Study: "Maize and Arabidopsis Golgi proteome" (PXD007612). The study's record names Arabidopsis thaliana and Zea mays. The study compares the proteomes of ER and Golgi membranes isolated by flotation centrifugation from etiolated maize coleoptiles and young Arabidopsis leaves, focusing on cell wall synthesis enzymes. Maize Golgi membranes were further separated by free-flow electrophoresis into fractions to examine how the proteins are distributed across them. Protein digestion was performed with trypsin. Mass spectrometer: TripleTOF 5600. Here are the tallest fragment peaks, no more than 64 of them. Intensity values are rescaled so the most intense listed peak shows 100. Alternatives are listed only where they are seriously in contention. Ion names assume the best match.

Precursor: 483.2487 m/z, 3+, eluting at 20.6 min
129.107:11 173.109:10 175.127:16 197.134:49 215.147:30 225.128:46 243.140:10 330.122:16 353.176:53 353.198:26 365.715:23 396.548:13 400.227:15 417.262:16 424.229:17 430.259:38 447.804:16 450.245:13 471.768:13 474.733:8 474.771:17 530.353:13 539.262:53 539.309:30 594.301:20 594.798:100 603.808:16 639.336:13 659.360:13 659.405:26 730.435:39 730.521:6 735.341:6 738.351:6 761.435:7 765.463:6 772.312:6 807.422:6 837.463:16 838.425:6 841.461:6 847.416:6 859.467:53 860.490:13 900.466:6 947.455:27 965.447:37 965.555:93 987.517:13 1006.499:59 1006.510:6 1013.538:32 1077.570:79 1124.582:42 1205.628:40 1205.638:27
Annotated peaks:
* 175.127 = y1+ +R
* 417.262 = y3+ +NK
* 530.353 = y4+ +L
* 659.405 = y5+ +E
* 730.435 = y6+ +A
* 365.715 = y6++
* 859.467 = y7+ +E
* 430.259 = y7++
* 1006.499 = y8+ +M[+15.9949]
* 1077.570 = y9+ +A
* 539.262 = y9++
* 1205.628 = y10+ +Q
* 243.140 = b2+ +EL
* 400.227 = y3-NH3+
* 841.461 = y7-H2O+
* 594.301 = y10-H2O++
* 594.798 = y10-NH3++
* 225.128 = b2-H2O+
* 353.176 = b3-H2O+
* 424.229 = b4-H2O+
* 772.312 = b7-NH3+
* 215.147 = a2+
Ranked matches: {"ELQAM[+15.9949]EAELNKR": "99%"}
Modifications: oxidation on M5
Elemental formula: C59H102N18O22S
Precursor error: +7.3 ppm
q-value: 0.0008